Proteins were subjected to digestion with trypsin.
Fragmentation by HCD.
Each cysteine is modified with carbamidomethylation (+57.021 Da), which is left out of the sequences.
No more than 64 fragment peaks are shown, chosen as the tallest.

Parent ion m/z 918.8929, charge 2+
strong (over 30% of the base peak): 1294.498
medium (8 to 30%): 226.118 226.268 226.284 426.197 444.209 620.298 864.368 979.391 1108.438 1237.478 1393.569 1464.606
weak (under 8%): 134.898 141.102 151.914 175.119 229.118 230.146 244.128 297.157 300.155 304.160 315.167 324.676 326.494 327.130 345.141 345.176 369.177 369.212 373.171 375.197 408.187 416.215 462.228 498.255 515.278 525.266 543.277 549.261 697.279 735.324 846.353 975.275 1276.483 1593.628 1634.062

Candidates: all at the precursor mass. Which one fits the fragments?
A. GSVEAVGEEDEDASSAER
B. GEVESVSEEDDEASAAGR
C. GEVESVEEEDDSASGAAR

A, i.e. GSVEAVGEEDEDASSAER. Match counts for b and y ions: 18 for A, 1 for B and 1 for C.

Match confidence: 0.99
Peak assignments:
mz,ion
1294.498,y12
1393.569,y13
979.391,y9
620.298,y6
1464.606,y14
1237.478,y11
226.118,b3-H2O
1108.438,y10
426.197,b5-H2O
444.209,b5
864.368,y8
300.155,internal VEA
549.261,y5
175.119,y1
1276.483,y12-H2O
229.118,internal VE
416.215,a5
735.324,y7
373.171,b4
525.266,b6-H2O
543.277,b6
345.176,a4
846.353,y8-H2O
304.160,y2
244.128,b3
462.228,y4
515.278,a6
375.197,y3